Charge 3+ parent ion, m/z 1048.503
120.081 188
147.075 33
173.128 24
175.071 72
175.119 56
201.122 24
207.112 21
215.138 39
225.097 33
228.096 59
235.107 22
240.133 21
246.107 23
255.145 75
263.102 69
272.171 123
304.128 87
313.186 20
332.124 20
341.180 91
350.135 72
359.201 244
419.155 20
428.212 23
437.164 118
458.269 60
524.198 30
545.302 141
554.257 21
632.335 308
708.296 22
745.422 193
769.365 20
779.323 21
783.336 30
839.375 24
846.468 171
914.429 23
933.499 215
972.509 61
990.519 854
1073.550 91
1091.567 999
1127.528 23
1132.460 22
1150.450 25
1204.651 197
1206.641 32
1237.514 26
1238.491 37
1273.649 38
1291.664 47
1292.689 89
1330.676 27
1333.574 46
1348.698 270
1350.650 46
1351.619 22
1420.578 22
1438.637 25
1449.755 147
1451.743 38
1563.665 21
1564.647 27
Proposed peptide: SSFDSTTAESHSLSGSLTGSLTGSTLSSVSPR
Match probability: 0.99
Next best: none close
Molecular formula: C129H211N37O54
Theoretical neutral mass: 3142.4902 Da
Explained intensity: 87%
Neutral mass: 3142.487 Da
Assigned peaks:
| m/z | ion |
|---|---|
| 1091.567 | y11 |
| 990.519 | y10 |
| 632.335 | y6 |
| 1348.698 | y14 |
| 359.201 | y3 |
| 933.499 | y9 |
| 1204.651 | y12 |
| 745.422 | y7 |
| 120.081 | Imm-F |
| 846.468 | y8 |
| 1449.755 | y15 |
| 545.302 | y5 |
| 272.171 | y2 |
| 437.164 | b4 |
| 1073.550 | y11-H2O |
| 304.128 | b3-H2O |
| 255.145 | y2-NH3 |
| 350.135 | int(SFD) |
| 175.071 | b2 |
| 263.102 | int(FD) |
| 972.509 | y10-H2O |
| 458.269 | y4 |
| 228.096 | int(TGS-H2O) |
| 175.119 | y1 |
| 1291.664 | y13 |
| 215.138 | int(LT) |
| 225.097 | int(SH) |
| 147.075 | a2 |
| 524.198 | b5 |
| 1330.676 | y14-H2O |
| 1150.450 | b11 |
| 201.122 | int(SL) |
| 173.128 | int(SL-CO) |
| 246.107 | int(TGS) |
| 235.107 | int(SF) |
| 1132.460 | b11-H2O |
| 1563.665 | b16-H2O |
| 779.323 | b8-H2O |
| 207.112 | int(SF-CO) |
| 419.155 | b4-H2O |
| 332.124 | int(SFD-H2O) |

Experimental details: The peptides result from digestion with trypsin. MS used: Orbitrap Fusion Lumos.